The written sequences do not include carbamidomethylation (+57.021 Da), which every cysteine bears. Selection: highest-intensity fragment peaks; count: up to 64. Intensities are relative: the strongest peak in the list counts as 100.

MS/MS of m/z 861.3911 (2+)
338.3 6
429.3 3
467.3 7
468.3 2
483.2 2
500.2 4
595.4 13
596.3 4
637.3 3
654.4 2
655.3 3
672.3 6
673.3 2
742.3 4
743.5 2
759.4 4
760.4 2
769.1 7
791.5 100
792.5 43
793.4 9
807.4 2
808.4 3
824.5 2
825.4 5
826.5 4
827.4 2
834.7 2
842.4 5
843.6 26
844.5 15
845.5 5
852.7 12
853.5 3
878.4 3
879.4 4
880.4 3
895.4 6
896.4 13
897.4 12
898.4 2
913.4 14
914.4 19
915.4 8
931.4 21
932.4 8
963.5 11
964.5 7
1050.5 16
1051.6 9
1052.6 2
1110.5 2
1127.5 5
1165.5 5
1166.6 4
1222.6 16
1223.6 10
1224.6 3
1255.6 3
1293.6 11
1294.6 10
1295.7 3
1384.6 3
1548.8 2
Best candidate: ANNEAGDSTAPVQEYR
Certainty: near certain
Modified residues: none
Theoretical neutral mass: 1720.7653 Da
Error: +1.4 ppm
Bond coverage: 9 of 15
Precursor neutral mass: 1720.768 Da
Order not fixed by the main ion series: A1-N2, N3-E4, G6-D7, T9-A10, P11-V12, Y15-R16
Labelled peaks: 338.3 y2; 429.3 b4; 467.3 y3; 468.3 y3 iso1; 483.2 b5-NH3; 500.2 b5; 595.4 y4; 596.3 y4 iso1; 654.4 b7-H2O; 655.3 b7-NH3; 672.3 b7; 673.3 b7 iso1; 742.3 b8-NH3; 743.5 b8-NH3 iso1; 759.4 b8; 760.4 b8 iso1; 769.1 y14^2; 791.5 y6; 792.5 y6 iso1; 842.4 b9-H2O; 852.7 precursor-H2O^2; 913.4 b10-H2O; 914.4 b10-NH3; 915.4 b10-NH3 iso1; 931.4 b10; 932.4 b10 iso1; 963.5 y8; 964.5 y8 iso1; 1050.5 y9; 1051.6 y9 iso1; 1110.5 b12-NH3; 1127.5 b12; 1222.6 y11; 1223.6 y11 iso1; 1255.6 b13; 1293.6 y12; 1294.6 y12 iso1; 1384.6 b14

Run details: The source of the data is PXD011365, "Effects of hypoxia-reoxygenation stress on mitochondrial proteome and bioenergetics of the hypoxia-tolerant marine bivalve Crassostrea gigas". Organism of origin: Magallana gigas. Peptides were generated by digestion with trypsin. Fragment m/z values are accurate only to about 0.5.